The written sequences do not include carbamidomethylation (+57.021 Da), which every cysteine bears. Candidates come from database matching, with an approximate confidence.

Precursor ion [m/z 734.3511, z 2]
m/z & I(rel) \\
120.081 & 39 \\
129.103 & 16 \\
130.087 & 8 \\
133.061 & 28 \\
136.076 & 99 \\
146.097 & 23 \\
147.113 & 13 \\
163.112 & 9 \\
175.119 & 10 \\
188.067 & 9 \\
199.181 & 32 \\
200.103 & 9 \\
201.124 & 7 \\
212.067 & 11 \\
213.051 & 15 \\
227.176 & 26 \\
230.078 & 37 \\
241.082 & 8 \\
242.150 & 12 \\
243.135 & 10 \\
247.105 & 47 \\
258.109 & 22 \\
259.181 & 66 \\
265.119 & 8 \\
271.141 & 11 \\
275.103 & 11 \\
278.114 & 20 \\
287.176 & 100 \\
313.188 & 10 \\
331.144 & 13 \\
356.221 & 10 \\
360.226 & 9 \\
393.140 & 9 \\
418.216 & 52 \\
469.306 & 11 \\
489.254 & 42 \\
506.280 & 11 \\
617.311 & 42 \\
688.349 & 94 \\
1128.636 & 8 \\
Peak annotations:
imm F	120.081
y1	133.061
imm Y	136.076
int. AQ	200.103
y2-NH3	230.078
int. LQ	242.150
y2	247.105
int. QE	258.109
a2	259.181
int. AQA	271.141
int. YN	278.114
b2	287.176
int. QAL	313.188
int. MAQ	331.144
y3-NH3	393.140
b3	418.216
b4	489.254
b5	617.311
b6	688.349
Putative IDs:
* [Delta:H(2)C(2)]-LFMAQALQEYNN | 0.90
PTMs: an acetaldehyde adduct on the N-terminus
Intensity explained: 74%
Cleavages seen: 7 of 11
Precursor neutral mass: 1466.688 Da
Order taken from the database: L1-F2, L7-Y10

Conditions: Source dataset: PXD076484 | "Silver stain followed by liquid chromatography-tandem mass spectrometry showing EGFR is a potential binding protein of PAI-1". Sample origin: Homo sapiens. The study sought proteins binding plasminogen activator inhibitor-1 (PAI-1, SERPINE1) in human pancreatic ductal adenocarcinoma cells. Flag-tagged PAI-1 was immunoprecipitated from Panc-1 cells, separated by gel with silver staining, and analysed by LC-MS/MS; EGFR emerged as a candidate binding partner. Sample conditions: strain: Panc-1; material: pancreatic ductal adenocarcinoma cells; treatment: pull-down with bait Flag-PAI-1; extract: anti-Flag immunoprecipitate. Protease for the digest: trypsin. Peptides were fragmented with HCD and the spectra were recorded on Q Exactive Plus.